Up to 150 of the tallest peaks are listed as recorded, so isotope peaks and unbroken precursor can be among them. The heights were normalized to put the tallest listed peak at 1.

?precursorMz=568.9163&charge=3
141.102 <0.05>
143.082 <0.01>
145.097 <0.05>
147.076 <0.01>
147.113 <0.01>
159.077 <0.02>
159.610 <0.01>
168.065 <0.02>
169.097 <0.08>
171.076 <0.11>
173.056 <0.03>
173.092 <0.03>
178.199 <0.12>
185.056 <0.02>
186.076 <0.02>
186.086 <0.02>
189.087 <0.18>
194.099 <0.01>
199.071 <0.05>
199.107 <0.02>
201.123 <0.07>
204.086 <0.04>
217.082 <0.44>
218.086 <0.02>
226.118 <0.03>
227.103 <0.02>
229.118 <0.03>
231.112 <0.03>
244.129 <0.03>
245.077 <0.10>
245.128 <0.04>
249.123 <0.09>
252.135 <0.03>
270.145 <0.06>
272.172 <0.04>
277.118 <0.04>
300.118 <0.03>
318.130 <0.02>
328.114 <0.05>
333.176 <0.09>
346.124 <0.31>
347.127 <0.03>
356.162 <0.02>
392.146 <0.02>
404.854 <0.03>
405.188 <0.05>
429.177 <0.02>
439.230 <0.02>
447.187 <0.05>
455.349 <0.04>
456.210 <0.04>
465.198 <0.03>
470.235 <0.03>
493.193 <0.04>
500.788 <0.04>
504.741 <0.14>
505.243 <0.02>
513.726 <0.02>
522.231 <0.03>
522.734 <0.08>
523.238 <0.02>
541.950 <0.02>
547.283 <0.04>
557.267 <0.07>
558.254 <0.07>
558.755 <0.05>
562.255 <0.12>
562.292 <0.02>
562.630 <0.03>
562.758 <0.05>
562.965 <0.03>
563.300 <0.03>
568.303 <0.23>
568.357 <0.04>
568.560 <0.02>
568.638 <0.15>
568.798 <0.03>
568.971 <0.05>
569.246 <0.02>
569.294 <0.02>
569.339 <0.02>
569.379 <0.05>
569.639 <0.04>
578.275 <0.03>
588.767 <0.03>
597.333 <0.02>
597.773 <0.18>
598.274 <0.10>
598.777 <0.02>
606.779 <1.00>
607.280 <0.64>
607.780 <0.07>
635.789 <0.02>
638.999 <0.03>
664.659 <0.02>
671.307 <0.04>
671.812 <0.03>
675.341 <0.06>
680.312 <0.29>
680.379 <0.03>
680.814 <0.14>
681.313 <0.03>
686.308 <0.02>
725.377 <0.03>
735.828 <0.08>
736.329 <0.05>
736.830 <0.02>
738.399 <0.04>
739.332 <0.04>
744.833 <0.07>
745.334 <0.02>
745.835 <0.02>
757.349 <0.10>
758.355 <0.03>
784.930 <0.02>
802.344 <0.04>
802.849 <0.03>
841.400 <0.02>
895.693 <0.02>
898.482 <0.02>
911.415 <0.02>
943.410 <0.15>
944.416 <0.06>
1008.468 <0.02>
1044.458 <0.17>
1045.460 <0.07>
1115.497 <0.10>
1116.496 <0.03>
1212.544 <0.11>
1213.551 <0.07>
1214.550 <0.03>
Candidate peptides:
1. TDEFPATGEAESHKDA [99%]
Modified residues: none
Calculated monoisotopic mass: 1703.7275 Da
Mass error: -0.2 ppm
Intensity explained: 70%
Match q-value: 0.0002
Species: Physcomitrium patens
Order not fixed by the main ion series: G8-E9, K14-A16
Peaks accounted for:
mz,ion
141.102,internal PA-CO
145.097,internal AT-CO
159.077,internal TG
169.097,internal PA
173.092,internal AT
189.087,a2
199.071,b2-H2O
217.082,b2
218.086,b2 13C
244.129,internal KD
245.077,internal DE
245.128,internal FP
249.123,internal EF-CO
252.135,internal PAT-H2O
270.145,internal PAT
277.118,internal EF
318.130,a3
328.114,b3-H2O
333.176,y3
346.124,b3
347.127,b3 13C
392.146,internal DEF
456.210,internal PATGE
465.198,a4
470.235,y4
493.193,b4
513.726,y10-H2O^2+
522.734,y10^2+
523.238,y10^2+ 13C
557.267,y5
558.254,y11^2+
558.755,y11^2+ 13C
597.773,y12-H2O^2+
598.274,y12-H2O^2+ 13C
598.777,y12-H2O^2+ 13C2
606.779,y12^2+
607.280,y12^2+ 13C
607.780,y12^2+ 13C2
671.307,y13-H2O^2+
671.812,y13-H2O^2+ 13C
680.312,y13^2+
680.814,y13^2+ 13C
681.313,y13^2+ 13C2
686.308,y6
735.828,y14-H2O^2+
736.329,y14-H2O^2+ 13C
736.830,y14-H2O^2+ 13C2
739.332,y7-H2O
744.833,y14^2+
745.334,y14^2+ 13C
745.835,y14^2+ 13C2
757.349,y7
758.355,y7 13C
802.344,y15^2+
802.849,y15^2+ 13C
943.410,y9
944.416,y9 13C
1044.458,y10
1045.460,y10 13C
1115.497,y11
1116.496,y11 13C
1212.544,y12
1213.551,y12 13C
1214.550,y12 13C2

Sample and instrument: This one is from Physcomitrium patens. Recorded for this sample: material: gametophore; extract: endogenous peptides. Protease: none. Instrument = Q Exactive HF; fragmentation = HCD.